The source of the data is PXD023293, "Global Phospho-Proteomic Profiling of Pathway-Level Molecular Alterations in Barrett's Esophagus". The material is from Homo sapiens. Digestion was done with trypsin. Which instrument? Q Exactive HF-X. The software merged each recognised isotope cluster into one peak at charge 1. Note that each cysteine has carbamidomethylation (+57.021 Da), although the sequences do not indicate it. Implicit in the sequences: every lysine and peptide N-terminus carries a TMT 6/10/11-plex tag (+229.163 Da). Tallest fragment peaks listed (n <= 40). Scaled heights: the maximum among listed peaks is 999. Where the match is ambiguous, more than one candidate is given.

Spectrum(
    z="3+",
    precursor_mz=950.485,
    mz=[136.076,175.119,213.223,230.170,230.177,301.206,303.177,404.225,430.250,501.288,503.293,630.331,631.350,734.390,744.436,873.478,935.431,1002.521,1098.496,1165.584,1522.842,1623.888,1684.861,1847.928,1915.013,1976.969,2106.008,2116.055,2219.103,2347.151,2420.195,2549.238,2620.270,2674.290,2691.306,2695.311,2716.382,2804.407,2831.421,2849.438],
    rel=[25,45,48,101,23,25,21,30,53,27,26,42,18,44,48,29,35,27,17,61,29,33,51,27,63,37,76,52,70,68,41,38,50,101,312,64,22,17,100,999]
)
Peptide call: AEAESW(diox)YQTKYEELQVTAGR (prob. 90%)
Mods: dioxidation on W6
Calculated mass: 2848.4285 Da
Backbone bonds with an ion: 17 of 19
Precursor neutral mass: 2848.433 Da
Order not fixed by the main ion series: S5-W6, A18-G19
Ion assignments: parent at 2849.438 | tag ion at 230.170 | b(13) at 2106.008 | b(14) at 2219.103 | b(15) at 2347.151 | y(14) at 1915.013 | y(10) at 1165.584 | b(2) at 430.250 | y(15)-NH3 at 2116.055 | b(10) at 1684.861 | y(7) at 744.436 | y(1) at 175.119 | b(4) at 630.331 | y(18) at 2420.195 | y(19) at 2549.238 | b(12) at 1976.969 | b(6) at 935.431 | y(12) at 1623.888 | y(4) at 404.225 | y(11) at 1522.842 | y(8) at 873.478 | b(11) at 1847.928 | y(9) at 1002.521 | b(3) at 501.288 | y(5) at 503.293 | immonium Y at 136.076 | b(1) at 301.206 | y(3) at 303.177 | y(6) at 631.350 | b(7) at 1098.496